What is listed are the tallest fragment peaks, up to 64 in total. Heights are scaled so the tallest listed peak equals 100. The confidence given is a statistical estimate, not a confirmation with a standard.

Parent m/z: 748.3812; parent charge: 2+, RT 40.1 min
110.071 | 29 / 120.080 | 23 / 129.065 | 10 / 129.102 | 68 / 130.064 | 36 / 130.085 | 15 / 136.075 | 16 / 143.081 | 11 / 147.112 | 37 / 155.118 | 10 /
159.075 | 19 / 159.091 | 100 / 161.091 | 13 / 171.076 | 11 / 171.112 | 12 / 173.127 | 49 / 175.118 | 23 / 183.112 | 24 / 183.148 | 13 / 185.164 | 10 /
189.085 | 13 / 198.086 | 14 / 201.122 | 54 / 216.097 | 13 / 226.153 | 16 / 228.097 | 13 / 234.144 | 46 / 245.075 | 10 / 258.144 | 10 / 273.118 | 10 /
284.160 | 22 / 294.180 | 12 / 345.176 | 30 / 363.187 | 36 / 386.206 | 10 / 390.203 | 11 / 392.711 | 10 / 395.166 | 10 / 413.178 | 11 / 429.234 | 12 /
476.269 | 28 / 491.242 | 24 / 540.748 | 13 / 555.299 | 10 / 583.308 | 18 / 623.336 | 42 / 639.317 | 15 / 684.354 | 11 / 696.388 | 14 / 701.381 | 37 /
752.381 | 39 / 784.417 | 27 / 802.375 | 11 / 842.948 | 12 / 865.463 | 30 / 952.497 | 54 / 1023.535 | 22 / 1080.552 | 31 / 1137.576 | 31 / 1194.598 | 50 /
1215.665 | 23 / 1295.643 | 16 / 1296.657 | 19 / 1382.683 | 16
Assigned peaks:
| m/z | ion |
|---|---|
| 147.11 | y(1) +K |
| 234.14 | y(2) +S |
| 363.19 | y(3) +E |
| 476.27 | y(4) +I |
| 623.34 | y(5) +F |
| 752.38 | y(6) +E |
| 865.46 | y(7) +L |
| 952.50 | y(8) +S |
| 1023.54 | y(9) +A |
| 1080.55 | y(10) +G |
| 1137.58 | y(11) +G |
| 1194.60 | y(12) +G |
| 1295.64 | y(13) +T |
| 1382.68 | y(14) +S |
| 201.12 | b(2) +IS |
| 129.10 | y(1)-H2O |
| 130.09 | y(1)-NH3 |
| 345.18 | y(3)-H2O |
| 639.32 | y(13)-H2O^2 |
| 183.11 | b(2)-H2O |
| 284.16 | b(3)-H2O |
| 173.13 | a(2) |
| 129.07 | int GA |
| 159.08 | int TG |
| 161.09 | int ST-CO |
| 171.08 | int ST-H2O |
| 189.09 | int ST |
| 198.09 | int TGG-H2O |
| 216.10 | int TGG |
| 273.12 | int TGGG |
| 390.20 | int LEF |
| 120.08 | imm F |
| 1296.66 | y(13) M+1 |
Best candidate: ISTGGGASLEFIESK [99%]
Modifications: none; Theoretical neutral mass: 1494.7566 Da; Bonds covered: 14 of 14; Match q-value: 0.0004; Peptide ends: one end was not made by the enzyme; Residues the ladder does not order: none

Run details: The peptides result from digestion with trypsin. Precursors were fragmented using HCD; instrument: Orbitrap Exploris 480.